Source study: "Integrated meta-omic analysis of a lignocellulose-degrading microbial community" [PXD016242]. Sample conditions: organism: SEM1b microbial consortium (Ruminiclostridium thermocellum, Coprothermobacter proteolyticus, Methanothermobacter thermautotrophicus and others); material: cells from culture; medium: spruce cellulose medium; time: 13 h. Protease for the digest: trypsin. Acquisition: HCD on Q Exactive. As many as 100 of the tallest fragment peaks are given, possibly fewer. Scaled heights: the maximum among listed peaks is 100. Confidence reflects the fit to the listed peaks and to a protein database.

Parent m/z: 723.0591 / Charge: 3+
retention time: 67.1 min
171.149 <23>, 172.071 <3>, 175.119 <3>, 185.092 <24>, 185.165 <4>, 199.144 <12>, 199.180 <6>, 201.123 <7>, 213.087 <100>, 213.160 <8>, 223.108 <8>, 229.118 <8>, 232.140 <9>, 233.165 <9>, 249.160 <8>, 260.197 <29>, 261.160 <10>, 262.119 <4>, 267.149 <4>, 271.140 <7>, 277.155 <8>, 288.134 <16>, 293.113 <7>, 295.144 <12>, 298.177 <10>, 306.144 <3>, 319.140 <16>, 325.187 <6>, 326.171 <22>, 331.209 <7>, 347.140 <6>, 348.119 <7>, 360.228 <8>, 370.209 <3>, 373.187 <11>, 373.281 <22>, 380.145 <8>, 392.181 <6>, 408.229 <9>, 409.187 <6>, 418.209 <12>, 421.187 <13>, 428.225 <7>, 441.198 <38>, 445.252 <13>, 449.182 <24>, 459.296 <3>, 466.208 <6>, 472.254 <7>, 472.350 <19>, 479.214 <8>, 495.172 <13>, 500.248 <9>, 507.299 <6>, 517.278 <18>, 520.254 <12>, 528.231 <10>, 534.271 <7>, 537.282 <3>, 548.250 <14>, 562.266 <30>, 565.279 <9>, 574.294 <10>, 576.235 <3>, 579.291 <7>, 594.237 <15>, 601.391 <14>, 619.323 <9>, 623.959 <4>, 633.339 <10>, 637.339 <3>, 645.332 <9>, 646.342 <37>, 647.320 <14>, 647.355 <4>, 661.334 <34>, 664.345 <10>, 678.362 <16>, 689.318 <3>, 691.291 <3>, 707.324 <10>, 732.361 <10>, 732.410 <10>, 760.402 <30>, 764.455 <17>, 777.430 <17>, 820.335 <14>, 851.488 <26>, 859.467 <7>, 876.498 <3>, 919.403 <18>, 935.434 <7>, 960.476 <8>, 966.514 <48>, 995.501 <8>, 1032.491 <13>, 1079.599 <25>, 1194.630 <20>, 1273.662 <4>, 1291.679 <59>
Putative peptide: VVGNFFLVPDIDSYEVLLK
Conf.: 99%
Monoisotopic mass: 2166.1613 Da
Precursor error: -2.7 ppm
Matched intensity: 49%
Cleavages seen: 15 of 18
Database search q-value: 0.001
Protein match: CheC, inhibitor of MCP methylation (Cthe_0492, A3DCQ1)
Residues: 182-200
Ion assignments: 171.15 a2+ | 199.14 b2+ | 260.20 y2+ | 271.14 int. VGN | 319.14 int. GNF | 326.17 int. PDI | 360.23 int. FLV | 370.21 b4+ | 373.28 y3+ | 380.15 int. SYE | 392.18 int. YEV | 408.23 int. FFL | 409.19 int. NFF | 418.21 int. VGNF | 441.20 int. PDID | 466.21 int. GNFF | 472.35 y4+ | 479.21 int. IDSY | 495.17 int. DSYE | 500.25 b5-NH3+ | 507.30 int. FFLV | 517.28 b5+ | 528.23 int. PDIDS | 601.39 y5+ | 637.34 y11-H2O++ | 646.34 y11++ | 647.32 b6-NH3+ | 664.35 b6+ | 691.29 int. PDIDSY | 760.40 b7-NH3+ | 764.46 y6+ | 777.43 b7+ | 851.49 y7+ | 859.47 b8-NH3+ | 876.50 b8+ | 966.51 y8+ | 1079.60 y9+ | 1194.63 y10+ | 1273.66 y11-H2O+ | 1291.68 y11+